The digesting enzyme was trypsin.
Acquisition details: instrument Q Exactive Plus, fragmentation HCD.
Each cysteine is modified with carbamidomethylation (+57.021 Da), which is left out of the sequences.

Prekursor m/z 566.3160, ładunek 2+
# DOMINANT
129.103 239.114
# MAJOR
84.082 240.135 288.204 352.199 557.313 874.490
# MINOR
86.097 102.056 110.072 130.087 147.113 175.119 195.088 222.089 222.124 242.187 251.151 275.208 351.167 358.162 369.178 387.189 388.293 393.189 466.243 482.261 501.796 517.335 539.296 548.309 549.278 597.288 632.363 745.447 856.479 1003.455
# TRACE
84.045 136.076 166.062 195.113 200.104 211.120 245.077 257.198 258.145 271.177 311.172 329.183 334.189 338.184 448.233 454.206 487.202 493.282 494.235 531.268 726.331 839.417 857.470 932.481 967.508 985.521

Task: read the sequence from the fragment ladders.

The precursor appears at m/z 566.3160 with charge 2+; its neutral mass is 1130.617 Da.

Beginning at water plus a proton (19.018), read the y ions from the C-terminus:
y1 147.113: +128.095 = K
y2 275.208: +128.095 = K
y3 388.293: +113.085 = L/I
y4 517.335: +129.042 = E
y5 632.363: +115.028 = D
y6 745.447: +113.084 = L/I
y7 874.490: +129.043 = E
Spacing between the final y ion and MH+: 257.13 = a gap consistent with A + W, or E + K, or R + T

The b ladder begins at 1.007 (a proton) and is read from the N-terminus:
b2 258.145: +257.138 = a gap consistent with E + K, or R + T
b3 387.189: +129.044 = E
b 985.521: +598.332 = an unread stretch
Last b ion to MH+ minus water: 128.09 = K

That gives [257.138]ELDELKK; these steps do not settle the rest. Read L as L or I.

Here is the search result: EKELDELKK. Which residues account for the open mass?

EK weighs 257.138, for the gap of 257.138.
The whole peptide comes to 1130.618 Da, against 1130.617 measured.

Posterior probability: 99%
Peak annotations:
| m/z | ion |
|---|---|
| 129.103 | y(1)-H2O |
| 557.313 | parent-H2O²⁺ |
| 84.082 | imm(K-NH3) |
| 240.135 | b(2)-H2O |
| 874.490 | y(7) |
| 147.113 | y(1) |
| 745.447 | y(6) |
| 632.363 | y(5) |
| 130.087 | y(1)-NH3 |
| 369.178 | b(3)-H2O |
| 275.208 | y(2) |
| 501.796 | y(8)²⁺ |
| 517.335 | y(4) |
| 358.162 | int ELD |
| 387.189 | b(3) |
| 86.097 | imm(L/I) |
| 388.293 | y(3) |
| 856.479 | y(7)-H2O |
| 102.056 | a(1) |
| 597.288 | b(5)-H2O |
| 482.261 | b(4)-H2O |
| 84.045 | imm(E-H2O) |
| 258.145 | b(2) |
| 487.202 | int ELDE |
| 857.470 | y(7)-NH3 |
| 839.417 | b(7)-H2O |
| 257.198 | y(2)-H2O |
| 726.331 | b(6)-H2O |
| 967.508 | b(8)-H2O |
| 985.521 | b(8) |
| 493.282 | y(8)-NH3²⁺ |